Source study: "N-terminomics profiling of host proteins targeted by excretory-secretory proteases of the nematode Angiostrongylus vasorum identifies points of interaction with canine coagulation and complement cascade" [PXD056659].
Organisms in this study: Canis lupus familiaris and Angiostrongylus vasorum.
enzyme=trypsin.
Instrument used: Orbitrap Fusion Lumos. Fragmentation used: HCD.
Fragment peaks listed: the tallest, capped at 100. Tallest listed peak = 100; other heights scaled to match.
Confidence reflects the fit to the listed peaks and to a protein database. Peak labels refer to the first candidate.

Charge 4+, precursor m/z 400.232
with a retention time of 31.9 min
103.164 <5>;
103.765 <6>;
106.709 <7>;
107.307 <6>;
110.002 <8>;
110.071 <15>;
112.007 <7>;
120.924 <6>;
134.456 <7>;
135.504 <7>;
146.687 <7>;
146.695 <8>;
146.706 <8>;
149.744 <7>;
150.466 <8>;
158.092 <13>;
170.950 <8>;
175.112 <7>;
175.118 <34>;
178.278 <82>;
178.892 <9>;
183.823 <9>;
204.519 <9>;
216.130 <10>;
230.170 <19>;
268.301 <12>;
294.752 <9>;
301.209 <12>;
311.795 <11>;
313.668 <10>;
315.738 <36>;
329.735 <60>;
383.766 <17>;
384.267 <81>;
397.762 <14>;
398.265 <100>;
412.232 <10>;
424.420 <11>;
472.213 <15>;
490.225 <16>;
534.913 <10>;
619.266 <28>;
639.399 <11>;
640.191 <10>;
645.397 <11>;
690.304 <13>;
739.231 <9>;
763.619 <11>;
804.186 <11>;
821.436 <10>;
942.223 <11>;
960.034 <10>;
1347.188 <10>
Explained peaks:
110.07 immonium H
158.09 y1-17
175.12 y1
230.17 whole tag
301.21 b1
329.74 b2^2+
398.27 b3^2+
472.21 y4-18
490.23 y4
619.27 y5
690.30 y6
Plausible peptides: {"[+229.1629]-AK[+229.1629]HIAEEADR": 0.99}
Mods: a TMT 6/10/11-plex tag on the N-terminus and a TMT 6/10/11-plex tag on K2
Chemical formula: C63[13C]8H118N18[15N]2O21
Monoisotopic mass: 1596.8989 Da
Matched intensity: 37%
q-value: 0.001
Specificity: one end was not made by the enzyme
Order not shown by the fragments: E7-D9